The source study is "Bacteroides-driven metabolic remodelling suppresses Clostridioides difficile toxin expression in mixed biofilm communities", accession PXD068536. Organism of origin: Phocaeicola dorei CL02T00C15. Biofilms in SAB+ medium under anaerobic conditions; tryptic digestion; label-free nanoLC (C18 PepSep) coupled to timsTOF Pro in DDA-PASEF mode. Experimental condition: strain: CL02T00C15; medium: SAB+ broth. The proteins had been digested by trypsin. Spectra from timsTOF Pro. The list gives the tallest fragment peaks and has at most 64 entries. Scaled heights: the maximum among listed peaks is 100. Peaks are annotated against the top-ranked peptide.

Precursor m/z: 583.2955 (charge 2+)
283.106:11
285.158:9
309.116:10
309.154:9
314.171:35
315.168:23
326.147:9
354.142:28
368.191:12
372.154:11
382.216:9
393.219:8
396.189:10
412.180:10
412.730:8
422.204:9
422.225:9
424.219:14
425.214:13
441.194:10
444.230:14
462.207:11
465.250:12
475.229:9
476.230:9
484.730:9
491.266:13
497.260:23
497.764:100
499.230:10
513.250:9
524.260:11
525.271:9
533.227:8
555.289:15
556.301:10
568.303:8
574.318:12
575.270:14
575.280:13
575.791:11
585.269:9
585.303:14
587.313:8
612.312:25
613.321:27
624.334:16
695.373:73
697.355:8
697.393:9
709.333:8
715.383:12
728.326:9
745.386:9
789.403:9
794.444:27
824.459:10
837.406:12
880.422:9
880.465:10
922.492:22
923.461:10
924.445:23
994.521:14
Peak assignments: 283.106 [b3-18], 315.168 [int SIN], 354.142 [b4-18], 372.154 [b4], 424.219 [y3], 624.334 [y5], 695.373 [y6], 794.444 [y7], 922.492 [y9]
Leading candidate: ENGAVASINYK
Assignment confidence: 0.99
Modifications: none
Elemental formula: C50H80N14O18
Calculated monoisotopic mass: 1164.5775 Da
Intensity explained: 23%